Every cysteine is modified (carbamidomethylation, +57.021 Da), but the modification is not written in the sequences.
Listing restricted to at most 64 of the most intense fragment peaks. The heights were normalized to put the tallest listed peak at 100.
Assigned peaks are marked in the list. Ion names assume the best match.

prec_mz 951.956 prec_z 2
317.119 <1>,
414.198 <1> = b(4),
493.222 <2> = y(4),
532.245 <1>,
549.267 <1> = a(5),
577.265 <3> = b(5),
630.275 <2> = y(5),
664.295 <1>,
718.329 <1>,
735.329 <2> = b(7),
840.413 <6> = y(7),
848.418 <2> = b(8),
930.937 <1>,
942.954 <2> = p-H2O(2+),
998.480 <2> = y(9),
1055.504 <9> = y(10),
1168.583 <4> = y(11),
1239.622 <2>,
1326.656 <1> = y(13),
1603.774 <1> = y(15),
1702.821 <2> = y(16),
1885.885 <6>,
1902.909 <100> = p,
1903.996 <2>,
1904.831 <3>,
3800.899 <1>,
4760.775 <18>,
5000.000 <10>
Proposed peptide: AEVNYASIGGTPLHSACR, more likely than not, 75% or AEVNYSAIGGTPLHSACR, less likely, 25%

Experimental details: Biological source: Adineta vaga. Sample conditions: material: whole animal soluble protein extract. Digestion of the proteins employed trypsin. Acquisition instrument: timsTOF Pro.